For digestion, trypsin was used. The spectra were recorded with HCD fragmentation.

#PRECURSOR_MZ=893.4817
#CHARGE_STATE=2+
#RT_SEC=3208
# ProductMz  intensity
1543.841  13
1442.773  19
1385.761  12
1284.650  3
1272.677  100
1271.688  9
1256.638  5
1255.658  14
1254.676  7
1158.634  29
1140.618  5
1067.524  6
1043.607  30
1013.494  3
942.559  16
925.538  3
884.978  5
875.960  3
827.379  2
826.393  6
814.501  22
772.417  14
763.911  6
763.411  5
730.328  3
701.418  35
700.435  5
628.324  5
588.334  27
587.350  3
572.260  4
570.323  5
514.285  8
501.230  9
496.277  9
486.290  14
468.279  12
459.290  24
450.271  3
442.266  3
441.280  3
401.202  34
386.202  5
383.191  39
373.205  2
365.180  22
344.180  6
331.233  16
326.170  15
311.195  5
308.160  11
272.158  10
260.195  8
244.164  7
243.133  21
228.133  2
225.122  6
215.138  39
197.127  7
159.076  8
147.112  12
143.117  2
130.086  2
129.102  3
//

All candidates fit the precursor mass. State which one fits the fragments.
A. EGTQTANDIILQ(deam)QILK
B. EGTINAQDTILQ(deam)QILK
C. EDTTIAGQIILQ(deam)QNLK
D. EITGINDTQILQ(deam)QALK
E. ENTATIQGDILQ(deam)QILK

Chosen: D (EITGINDTQILQ(deam)QALK). Matched b and y fragment ions: 2 for A, 4 for B, 3 for C, 20 for D and 3 for E.

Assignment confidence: 99%
Interpreted peaks:
ion	m/z
y1	147.112
y2	260.195
y3	331.233
y4	459.290
y5	588.334
y6	701.418
y7	814.501
y8	942.559
y9	1043.607
y10	1158.634
y11	1272.677
y12	1385.761
y13	1442.773
y14	1543.841
y14++	772.417
b2	243.133
b3	344.180
b4	401.202
b5	514.285
b6	628.324
y1-H2O	129.102
y1-NH3	130.086
y4-H2O	441.280
y4-NH3	442.266
y8-NH3	925.538
y10-H2O	1140.618
y11-H2O	1254.676
y11-NH3	1255.658
y14-H2O++	763.411
y14-NH3++	763.911
b2-H2O	225.122
b3-H2O	326.170
b4-H2O	383.191
b5-H2O	496.277
b8-H2O	826.393
b8-NH3	827.379
b10-H2O	1067.524
a2	215.138
a4	373.205
a5	486.290
int(TG)	159.076
int(IN)	228.133
int(ITG)	272.158
int(TGIN)	386.202